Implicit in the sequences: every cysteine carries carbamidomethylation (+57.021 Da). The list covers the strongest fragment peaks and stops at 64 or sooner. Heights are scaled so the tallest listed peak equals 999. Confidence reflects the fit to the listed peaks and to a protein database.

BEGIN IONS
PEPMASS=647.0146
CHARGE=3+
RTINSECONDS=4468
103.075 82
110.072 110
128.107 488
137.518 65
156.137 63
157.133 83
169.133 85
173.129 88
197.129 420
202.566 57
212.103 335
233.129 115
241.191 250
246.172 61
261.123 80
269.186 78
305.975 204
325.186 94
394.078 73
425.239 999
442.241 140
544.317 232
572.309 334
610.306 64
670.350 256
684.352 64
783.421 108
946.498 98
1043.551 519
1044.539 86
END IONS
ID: [Delta:H(2)C(2)]-LGLDFPNLPYLIDGTHK
Est. probability: 0.90
Calculated mass: 1938.0251 Da | Error: -1.6 ppm | Backbone bonds with an ion: 7 of 16 | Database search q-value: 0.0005 | Order taken from the database: L1-G2, L3-D4, P6-L8, Y10-L11, I12-D13, G14-K17
Ion assignments: {"immonium H": 110.072, "a(2)": 169.133, "b(2)": 197.129, "internal-PN": 212.103, "internal-PY-CO": 233.129, "internal-PY": 261.123, "internal-PNL": 325.186, "b(4)": 425.239, "y(4)": 442.241, "b(5)": 572.309, "y(6)": 670.350, "y(8)": 946.498, "y(9)": 1043.551}

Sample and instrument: The sample comes from Homo sapiens. Sample details: run type: fraction series; material: kidney cortex biopsy, pooled; fraction: gel slice 19. The digestion used trypsin. Mass spectrometer: Q Exactive HF.